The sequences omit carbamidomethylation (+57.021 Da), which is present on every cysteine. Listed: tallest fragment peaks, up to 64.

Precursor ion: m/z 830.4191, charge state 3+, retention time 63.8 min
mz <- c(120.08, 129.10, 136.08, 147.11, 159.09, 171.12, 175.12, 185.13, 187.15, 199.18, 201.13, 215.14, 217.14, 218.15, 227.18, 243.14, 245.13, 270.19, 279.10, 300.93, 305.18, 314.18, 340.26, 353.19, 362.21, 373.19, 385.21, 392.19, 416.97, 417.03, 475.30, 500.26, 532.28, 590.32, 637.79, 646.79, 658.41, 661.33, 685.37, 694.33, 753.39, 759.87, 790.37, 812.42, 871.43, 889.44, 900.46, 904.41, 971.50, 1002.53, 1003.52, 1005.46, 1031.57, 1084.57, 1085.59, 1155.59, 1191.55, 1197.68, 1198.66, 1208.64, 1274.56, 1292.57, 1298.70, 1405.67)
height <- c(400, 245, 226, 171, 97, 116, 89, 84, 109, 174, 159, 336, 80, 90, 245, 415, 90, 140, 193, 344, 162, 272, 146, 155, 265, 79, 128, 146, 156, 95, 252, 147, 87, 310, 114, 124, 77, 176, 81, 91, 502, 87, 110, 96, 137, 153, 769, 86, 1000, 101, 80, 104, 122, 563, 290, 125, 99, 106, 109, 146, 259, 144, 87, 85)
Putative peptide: IEAAFEENTGETLLAFYDLGSAK [99%]
Modified residues: none
Calculated monoisotopic mass: 2488.2010 Da
Precursor error: +13.9 ppm
Matched intensity: 69%
Bond coverage: 20 of 22
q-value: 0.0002
From protein: phosphoenolpyruvate--glycerone phosphotransferase (dhaM, A0AAW9K1T7)
Location: 50-72
Organism: Carnobacterium maltaromaticum
Peaks accounted for: 120.08 [imm. F], 129.10 [y1-H2O], 136.08 [imm. Y], 147.11 [y1], 171.12 [int(LG)], 185.13 [int(LA)], 199.18 [int(LL-CO)], 201.13 [y2-NH3], 215.14 [a2], 218.15 [y2], 227.18 [int(LL)], 243.14 [b2], 279.10 [int(YD)], 305.18 [y3], 314.18 [b3], 362.21 [y4], 385.21 [b4], 392.19 [int(YDL)], 475.30 [y5], 532.28 [b5], 590.32 [y6], 661.33 [b6], 753.39 [y7], 790.37 [b7], 900.46 [y8], 904.41 [b8], 971.50 [y9], 1005.46 [b9], 1084.57 [y10], 1197.68 [y11], 1274.56 [b12-H2O], 1292.57 [b12], 1298.70 [y12], 1405.67 [b13]

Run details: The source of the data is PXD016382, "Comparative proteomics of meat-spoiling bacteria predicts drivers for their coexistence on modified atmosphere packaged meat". Sample conditions: material: bacterial cells; medium: meat simulation medium; time: exponential growth phase. Proteolysis: trypsin. The measurements used Q Exactive HF-X as the mass spectrometer and HCD for fragmentation.